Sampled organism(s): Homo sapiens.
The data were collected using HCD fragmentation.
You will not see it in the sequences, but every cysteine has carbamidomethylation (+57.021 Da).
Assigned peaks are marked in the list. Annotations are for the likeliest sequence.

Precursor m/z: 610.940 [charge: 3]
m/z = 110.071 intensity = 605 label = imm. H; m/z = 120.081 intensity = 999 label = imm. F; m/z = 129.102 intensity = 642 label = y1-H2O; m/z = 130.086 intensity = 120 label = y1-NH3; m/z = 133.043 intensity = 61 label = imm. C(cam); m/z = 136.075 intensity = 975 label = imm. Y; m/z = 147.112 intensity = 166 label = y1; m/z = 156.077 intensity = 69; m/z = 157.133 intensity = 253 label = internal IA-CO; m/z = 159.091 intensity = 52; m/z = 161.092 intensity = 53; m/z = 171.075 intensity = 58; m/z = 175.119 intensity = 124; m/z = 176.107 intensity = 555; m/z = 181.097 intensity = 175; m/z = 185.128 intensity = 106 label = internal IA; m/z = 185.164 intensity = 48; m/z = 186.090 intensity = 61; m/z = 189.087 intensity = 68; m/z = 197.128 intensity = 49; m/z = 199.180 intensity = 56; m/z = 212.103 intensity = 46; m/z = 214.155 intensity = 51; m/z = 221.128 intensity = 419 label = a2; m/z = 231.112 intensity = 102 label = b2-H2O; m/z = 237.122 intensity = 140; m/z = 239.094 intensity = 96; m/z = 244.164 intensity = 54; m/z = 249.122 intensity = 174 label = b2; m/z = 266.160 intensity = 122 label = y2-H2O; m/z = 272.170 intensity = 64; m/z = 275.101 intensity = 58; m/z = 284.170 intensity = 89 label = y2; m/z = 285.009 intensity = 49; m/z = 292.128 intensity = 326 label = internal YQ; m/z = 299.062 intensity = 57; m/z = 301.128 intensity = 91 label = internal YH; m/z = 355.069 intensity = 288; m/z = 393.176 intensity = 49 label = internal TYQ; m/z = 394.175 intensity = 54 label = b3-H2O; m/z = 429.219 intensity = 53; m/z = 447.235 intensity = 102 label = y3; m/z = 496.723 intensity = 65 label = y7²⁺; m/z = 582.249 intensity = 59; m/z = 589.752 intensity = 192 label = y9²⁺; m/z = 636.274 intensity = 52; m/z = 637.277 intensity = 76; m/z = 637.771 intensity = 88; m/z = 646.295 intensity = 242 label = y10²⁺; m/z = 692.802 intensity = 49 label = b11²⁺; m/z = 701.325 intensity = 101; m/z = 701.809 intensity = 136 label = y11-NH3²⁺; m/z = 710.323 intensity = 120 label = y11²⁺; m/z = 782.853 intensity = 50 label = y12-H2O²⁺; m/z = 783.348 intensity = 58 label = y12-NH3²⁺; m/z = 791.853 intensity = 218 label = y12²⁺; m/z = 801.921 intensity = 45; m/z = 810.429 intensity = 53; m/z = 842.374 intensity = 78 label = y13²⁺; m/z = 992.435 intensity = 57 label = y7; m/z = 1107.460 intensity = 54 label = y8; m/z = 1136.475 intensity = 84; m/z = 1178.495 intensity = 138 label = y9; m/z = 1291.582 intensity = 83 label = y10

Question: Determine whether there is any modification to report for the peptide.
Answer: None.

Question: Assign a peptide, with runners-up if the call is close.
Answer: FTYQIADCNRDYHK (prob. 0.90)

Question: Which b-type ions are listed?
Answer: b2 and b11.

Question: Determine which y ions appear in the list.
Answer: y1, y2, y3, y7, y8, y9, y10, y11, y12 and y13.